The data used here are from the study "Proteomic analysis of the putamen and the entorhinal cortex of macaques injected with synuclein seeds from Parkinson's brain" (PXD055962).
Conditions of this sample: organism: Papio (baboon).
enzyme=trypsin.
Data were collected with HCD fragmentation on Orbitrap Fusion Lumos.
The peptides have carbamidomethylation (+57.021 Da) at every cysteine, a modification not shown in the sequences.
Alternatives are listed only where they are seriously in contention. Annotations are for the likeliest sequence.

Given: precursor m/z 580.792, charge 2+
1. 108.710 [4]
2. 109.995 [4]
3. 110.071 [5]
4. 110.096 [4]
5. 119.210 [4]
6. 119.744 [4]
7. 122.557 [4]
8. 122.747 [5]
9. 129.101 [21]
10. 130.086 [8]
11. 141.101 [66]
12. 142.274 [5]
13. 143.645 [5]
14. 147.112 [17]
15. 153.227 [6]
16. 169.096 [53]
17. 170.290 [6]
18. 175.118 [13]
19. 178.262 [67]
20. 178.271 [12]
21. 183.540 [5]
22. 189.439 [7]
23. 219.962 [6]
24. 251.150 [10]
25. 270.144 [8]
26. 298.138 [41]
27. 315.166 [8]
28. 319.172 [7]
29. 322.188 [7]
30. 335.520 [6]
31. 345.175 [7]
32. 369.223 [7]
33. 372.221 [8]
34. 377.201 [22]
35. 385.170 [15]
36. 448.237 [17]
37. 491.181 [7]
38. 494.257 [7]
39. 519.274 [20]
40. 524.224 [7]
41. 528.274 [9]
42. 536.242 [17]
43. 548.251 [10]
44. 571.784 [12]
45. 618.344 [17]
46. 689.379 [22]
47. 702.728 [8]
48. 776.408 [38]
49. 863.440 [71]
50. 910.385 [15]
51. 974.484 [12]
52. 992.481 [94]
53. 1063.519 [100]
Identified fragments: {"y1 +K": 147.112, "y3 +TE": 377.201, "y4 +A": 448.237, "y5 +A": 519.274, "y6 +V": 618.344, "y7 +A": 689.379, "y8 +S": 776.408, "y9 +S": 863.440, "y10 +E": 992.481, "y11 +A": 1063.519, "b2 +PA": 169.096, "b3 +E": 298.138, "b4 +S": 385.170, "y1-18": 129.101, "y1-17": 130.086, "a2": 141.101, "a3": 270.144, "precursor-18^2": 571.784, "int. SSAV": 345.175}
Plausible peptides:
1. PAESSAVAATEK [confident]
Mods: none | Formula: C48H81N13O20 | Calculated mass: 1159.5721 Da | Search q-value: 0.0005 | Source protein: NADH dehydrogenase [ubiquinone] 1 alpha subcomplex subunit 7 (NDUFA7, A0A2I3MU59) | Position in protein: 81-92 | Measured neutral mass: 1159.569 Da